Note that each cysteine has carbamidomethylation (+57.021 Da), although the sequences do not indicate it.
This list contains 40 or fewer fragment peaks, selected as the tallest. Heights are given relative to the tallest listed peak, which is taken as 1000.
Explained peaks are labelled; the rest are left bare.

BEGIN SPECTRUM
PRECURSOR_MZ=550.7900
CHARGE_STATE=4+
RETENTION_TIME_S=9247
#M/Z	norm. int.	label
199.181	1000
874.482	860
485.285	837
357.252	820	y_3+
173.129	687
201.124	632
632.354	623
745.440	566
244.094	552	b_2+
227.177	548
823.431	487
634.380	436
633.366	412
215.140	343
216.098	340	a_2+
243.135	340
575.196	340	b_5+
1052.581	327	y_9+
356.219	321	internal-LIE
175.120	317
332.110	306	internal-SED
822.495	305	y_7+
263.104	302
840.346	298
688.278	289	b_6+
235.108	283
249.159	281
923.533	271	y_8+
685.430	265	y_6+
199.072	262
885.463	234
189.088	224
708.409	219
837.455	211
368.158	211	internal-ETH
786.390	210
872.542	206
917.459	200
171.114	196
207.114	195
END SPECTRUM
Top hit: NESEDLFSLIETHEAKPLK - 90%
Elemental formula: C97H154N24O34 | Explained intensity: 28% | Backbone bonds with an ion: 8 of 18 | Protein match: Golgi reassembly-stacking protein 2 (GORASP2, Q9H8Y8) | Residues: 144-162 | Protein's organism: Homo sapiens | Order not shown by the fragments: N1-E2, S3-D5, F7-I10, E14-K16, P17-K19

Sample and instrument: The sample analysed here came from Homo sapiens. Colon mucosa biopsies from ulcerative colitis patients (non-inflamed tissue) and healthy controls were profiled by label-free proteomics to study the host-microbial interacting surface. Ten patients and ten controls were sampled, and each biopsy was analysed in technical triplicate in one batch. Conditions of this sample: material: colon mucosa biopsy (sigmoid); clinical group: ulcerative colitis (non-inflamed tissue); method: nanoLC C18, Q Exactive Plus, positive DDA, label-free. Fragmentation method: HCD.